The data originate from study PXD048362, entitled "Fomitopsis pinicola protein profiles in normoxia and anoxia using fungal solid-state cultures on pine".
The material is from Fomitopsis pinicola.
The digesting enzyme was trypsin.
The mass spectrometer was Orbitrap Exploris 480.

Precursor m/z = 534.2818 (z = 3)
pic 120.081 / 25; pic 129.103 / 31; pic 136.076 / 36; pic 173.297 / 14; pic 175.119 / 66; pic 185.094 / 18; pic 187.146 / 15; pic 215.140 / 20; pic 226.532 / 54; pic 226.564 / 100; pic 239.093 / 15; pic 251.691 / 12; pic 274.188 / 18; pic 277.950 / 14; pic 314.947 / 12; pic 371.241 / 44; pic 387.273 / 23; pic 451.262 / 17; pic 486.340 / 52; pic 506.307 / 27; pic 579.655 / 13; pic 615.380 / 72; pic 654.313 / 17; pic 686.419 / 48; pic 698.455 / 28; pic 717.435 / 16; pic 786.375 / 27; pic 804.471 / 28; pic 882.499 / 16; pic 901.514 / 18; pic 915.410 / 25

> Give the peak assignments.
y1 = 175.12; a2 = 215.14; y2 = 274.19; a3 = 371.24; y3 = 387.27; y4 = 486.34; y5 = 615.38; y6 = 686.42; b7 = 786.38; b8 = 915.41

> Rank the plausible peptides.
ELRDASNEAEVLVR - 0.99